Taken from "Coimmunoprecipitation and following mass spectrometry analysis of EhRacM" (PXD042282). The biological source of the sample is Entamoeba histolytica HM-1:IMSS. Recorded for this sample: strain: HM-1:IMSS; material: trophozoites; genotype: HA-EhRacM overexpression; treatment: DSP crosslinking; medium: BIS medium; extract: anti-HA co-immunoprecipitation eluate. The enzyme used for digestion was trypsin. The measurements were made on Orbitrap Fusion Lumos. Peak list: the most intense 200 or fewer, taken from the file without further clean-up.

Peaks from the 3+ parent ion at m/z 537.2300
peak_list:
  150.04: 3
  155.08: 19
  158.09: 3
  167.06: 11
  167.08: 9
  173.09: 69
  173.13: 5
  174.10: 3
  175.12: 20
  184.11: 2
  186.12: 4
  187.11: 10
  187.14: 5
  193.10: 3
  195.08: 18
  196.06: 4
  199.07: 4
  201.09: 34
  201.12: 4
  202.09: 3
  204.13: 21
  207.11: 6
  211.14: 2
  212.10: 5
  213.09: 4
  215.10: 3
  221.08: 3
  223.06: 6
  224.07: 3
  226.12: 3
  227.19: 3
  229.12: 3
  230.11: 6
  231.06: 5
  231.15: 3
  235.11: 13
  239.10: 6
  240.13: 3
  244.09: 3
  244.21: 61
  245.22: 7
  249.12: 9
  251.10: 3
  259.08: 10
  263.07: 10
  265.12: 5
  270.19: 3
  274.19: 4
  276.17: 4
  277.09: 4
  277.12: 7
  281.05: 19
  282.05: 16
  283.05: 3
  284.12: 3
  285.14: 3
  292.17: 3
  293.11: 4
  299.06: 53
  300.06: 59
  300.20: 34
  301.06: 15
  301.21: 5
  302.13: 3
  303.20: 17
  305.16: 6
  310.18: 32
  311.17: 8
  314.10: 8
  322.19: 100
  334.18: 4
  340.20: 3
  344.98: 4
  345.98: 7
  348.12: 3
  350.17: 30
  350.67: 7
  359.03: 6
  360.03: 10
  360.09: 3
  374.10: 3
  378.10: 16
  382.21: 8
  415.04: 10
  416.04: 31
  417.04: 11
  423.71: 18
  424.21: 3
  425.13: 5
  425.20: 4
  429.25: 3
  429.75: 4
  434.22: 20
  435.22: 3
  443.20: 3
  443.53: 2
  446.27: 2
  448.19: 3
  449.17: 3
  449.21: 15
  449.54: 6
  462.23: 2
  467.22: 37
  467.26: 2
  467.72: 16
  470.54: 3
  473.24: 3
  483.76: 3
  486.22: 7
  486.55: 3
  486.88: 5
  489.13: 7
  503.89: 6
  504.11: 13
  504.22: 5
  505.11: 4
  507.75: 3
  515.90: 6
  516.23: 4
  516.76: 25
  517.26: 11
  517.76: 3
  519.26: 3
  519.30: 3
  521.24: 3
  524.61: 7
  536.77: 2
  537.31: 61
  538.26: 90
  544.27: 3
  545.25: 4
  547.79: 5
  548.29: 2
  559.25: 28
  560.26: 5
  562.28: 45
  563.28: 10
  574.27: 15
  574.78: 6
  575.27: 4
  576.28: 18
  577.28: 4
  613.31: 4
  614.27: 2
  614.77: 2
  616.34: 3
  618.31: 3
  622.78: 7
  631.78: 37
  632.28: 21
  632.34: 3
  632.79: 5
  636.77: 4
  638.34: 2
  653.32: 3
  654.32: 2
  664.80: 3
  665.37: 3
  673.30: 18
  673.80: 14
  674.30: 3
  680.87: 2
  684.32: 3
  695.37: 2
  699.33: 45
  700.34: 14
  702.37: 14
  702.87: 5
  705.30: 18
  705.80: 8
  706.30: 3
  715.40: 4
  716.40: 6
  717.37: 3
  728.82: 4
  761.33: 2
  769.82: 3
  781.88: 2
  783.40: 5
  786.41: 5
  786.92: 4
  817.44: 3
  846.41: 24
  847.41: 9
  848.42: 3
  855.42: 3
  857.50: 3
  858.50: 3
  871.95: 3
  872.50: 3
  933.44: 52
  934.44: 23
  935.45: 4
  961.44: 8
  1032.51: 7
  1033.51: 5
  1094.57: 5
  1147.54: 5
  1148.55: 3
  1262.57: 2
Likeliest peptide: AEM[Oxidation]DDVSFHQC[Carbamidomethyl]VR (very strong, 99%)
PTMs: oxidation on M3 and carbamidomethylation on C11; Calculated mass: 1608.6661 Da; Bonds covered: 12 of 12; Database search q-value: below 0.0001; Neutral mass: 1608.668 Da
Annotation: 158.09: y1-NH3 | 173.09: a2 | 174.10: a2+i | 175.12: y1 | 201.09: b2 | 202.09: b2+i | 274.19: y2 | 284.12: b3-CH4SO | 302.13: internal DVS | 334.18: internal VSF | 348.12: b3 | 350.17: y5^2 | 350.67: y5^2+i | 378.10: internal M[Oxidation]DD | 423.71: y6^2 | 424.21: y6^2+i | 434.22: y3 | 435.22: y3+i | 449.21: internal DVSF | 467.22: y7^2 | 467.72: y7^2+i | 470.54: y11^3 | 507.75: y8-H2O^2 | 515.90: parent-CH4SO^3 | 516.23: parent-CH4SO^3+i | 516.76: y8^2 | 517.26: y8^2+i | 544.27: y4-H2O | 545.25: y4-NH3 | 562.28: y4 | 563.28: y4+i | 574.27: y9^2 | 574.78: y9^2+i | 575.27: y9^2+2i | 622.78: y10-H2O^2 | 631.78: y10^2 | 632.28: y10^2+i | 632.79: y10^2+2i | 673.30: y11-CH4SO^2 | 673.80: y11-CH4SO^2+i | 674.30: y11-CH4SO^2+2i | 699.33: y5 | 700.34: y5+i | 705.30: y11^2 | 705.80: y11^2+i | 706.30: y11^2+2i | 769.82: y12^2 | 846.41: y6 | 847.41: y6+i | 848.42: y6+2i | 933.44: y7 | 934.44: y7+i | 935.45: y7+2i | 1032.51: y8 | 1033.51: y8+i | 1147.54: y9 | 1148.55: y9+i | 1262.57: y10